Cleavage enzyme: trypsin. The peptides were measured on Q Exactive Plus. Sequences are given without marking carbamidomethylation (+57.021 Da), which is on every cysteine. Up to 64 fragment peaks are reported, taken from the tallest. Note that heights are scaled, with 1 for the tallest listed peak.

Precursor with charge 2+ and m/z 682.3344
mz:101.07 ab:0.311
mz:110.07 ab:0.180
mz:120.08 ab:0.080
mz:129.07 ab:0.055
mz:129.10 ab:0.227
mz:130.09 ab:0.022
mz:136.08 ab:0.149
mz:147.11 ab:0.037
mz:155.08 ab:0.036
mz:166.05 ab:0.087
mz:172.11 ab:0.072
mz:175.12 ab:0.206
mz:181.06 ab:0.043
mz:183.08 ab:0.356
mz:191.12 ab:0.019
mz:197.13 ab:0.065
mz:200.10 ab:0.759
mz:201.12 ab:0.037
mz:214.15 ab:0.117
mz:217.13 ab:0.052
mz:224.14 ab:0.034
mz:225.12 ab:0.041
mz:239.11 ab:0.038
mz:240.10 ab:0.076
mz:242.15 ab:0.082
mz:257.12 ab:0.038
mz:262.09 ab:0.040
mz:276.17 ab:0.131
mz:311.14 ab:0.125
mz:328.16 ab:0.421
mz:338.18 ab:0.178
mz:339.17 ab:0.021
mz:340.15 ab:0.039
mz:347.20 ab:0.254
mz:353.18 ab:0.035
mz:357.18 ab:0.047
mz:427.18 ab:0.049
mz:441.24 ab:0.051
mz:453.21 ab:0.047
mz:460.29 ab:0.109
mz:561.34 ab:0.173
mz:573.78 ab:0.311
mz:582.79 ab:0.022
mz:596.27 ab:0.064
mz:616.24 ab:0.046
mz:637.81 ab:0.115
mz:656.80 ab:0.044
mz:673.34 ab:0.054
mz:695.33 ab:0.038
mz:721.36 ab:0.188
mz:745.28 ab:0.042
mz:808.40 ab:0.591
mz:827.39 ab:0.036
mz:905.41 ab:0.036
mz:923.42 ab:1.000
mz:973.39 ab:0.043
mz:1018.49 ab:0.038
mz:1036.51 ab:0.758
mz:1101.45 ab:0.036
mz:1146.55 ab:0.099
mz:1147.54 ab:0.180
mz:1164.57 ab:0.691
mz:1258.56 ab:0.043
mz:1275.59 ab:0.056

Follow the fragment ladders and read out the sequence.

The precursor m/z of 682.3344 at charge 2+ translates to a neutral mass of 1362.654 Da.

Reading from the C-terminal end, the y series starts at water plus a proton (19.018):
y1 175.12: +156.10 = R
y2 276.17: +101.05 = T
y3 347.20: +71.03 = A
y4 460.29: +113.09 = L/I
y5 561.34: +101.05 = T
y6 721.36: +160.02 = C(+57.02)
y7 808.40: +87.04 = S
y8 923.42: +115.02 = D
y9 1036.51: +113.09 = L/I
y10 1164.57: +128.06 = Q
The gap from the last y ion to the whole peptide (MH+) is 199.09, which corresponds to a gap that may be A + Q (this step gives no order)

Reading the b ions from the N-terminus, with a proton (1.007) as the start:
b2 200.10: +199.09 = a gap that may be A + Q (this step gives no order)
b3 328.16: +128.06 = Q
b4 441.24: +113.08 = L/I

Combined: {199.09}QLDSCTLATR. These steps give only the mass of each gap. L is written for L/I.

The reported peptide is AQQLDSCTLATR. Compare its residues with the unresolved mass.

199.09 = AQ (calculated 199.096)
Whole peptide: calculated 1362.656 Da, measured 1362.654.

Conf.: 0.99
Fragment assignments: 923.42 y8, 200.10 b2, 1036.51 y9, 1164.57 y10, 808.40 y7, 328.16 b3, 183.08 b2-NH3, 573.78 y10-H2O^2, 101.07 imm Q, 347.20 y3, 175.12 y1, 721.36 y6, 1147.54 y10-NH3, 561.34 y5, 276.17 y2, 311.14 b3-NH3, 214.15 int. QL-CO, 637.81 y11-H2O^2, 460.29 y4, 1146.55 y10-H2O, 242.15 int. QL, 172.11 a2, 1275.59 y11-NH3, 441.24 b4, 357.18 int. QLD, 453.21 y8-H2O^2, 262.09 int. CT, 1018.49 y9-H2O, 257.12 int. QQ, 905.41 y8-H2O, 582.79 y10^2